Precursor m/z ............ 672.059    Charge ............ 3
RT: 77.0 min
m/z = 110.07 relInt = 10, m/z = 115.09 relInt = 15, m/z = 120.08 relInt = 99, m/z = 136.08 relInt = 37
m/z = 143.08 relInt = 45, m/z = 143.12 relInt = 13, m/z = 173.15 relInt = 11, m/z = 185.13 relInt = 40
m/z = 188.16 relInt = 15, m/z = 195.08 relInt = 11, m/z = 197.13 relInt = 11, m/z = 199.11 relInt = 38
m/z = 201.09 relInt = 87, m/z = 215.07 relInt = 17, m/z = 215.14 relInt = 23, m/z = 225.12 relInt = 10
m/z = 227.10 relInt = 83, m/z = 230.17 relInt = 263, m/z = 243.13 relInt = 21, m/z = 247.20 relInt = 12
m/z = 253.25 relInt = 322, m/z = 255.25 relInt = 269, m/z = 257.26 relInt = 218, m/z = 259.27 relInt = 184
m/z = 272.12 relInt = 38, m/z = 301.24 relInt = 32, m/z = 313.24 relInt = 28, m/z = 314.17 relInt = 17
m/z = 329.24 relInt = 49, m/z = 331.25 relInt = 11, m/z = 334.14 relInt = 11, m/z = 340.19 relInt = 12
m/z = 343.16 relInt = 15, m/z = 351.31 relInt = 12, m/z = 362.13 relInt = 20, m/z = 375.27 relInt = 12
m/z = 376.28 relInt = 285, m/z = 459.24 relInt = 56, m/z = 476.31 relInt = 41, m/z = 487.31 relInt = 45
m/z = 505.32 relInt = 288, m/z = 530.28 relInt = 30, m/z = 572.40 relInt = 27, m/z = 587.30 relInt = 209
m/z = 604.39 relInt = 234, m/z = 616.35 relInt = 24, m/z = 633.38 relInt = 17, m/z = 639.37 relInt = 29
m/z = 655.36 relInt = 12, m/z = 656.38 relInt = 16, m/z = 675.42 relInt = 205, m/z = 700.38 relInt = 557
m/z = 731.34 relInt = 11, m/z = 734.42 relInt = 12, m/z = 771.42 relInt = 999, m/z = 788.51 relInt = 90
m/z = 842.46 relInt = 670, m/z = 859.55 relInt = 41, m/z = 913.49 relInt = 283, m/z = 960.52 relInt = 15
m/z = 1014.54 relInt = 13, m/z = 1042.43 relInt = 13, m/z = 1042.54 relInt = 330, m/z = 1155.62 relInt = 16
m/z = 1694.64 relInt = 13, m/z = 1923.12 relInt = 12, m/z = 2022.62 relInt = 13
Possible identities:
1. (+229.16)-NDAGLAAAELALAVEK(+229.16), 0.99
PTMs: a TMT 6/10/11-plex tag on the N-terminus and a TMT 6/10/11-plex tag on K16
Calculated mass: 2013.1512 Da
Bonds covered: 14 of 15
Taxon: Pisum sativum
Precursor neutral mass: 2013.155 Da
Fragment ions: 115.09 -> int(AA-CO), 143.08 -> int(AA), 185.13 -> int(LA), 201.09 -> int(AE), 215.14 -> int(EL-CO), 225.12 -> int(EL-H2O), 230.17 -> intact tag, 243.13 -> int(EL), 272.12 -> int(AAE), 314.17 -> int(AEL), 343.16 -> int(AAAE), 376.28 -> y1, 459.24 -> b2, 487.31 -> y2-H2O, 505.32 -> y2, 530.28 -> b3, 587.30 -> b4, 604.39 -> y3, 675.42 -> y4, 700.38 -> b5, 771.42 -> b6, 788.51 -> y5, 842.46 -> b7, 859.55 -> y6, 913.49 -> b8, 1014.54 -> a9, 1042.54 -> b9, 1155.62 -> b10

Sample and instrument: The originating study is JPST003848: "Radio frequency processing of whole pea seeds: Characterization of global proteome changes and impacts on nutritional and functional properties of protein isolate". The origin of the sample is Lathyrus oleraceus subsp. oleraceus. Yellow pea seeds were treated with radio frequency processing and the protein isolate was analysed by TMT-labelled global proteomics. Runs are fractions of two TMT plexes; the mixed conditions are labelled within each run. The sample: material: seed protein isolate. Protease: trypsin. These spectra were measured on Q Exactive.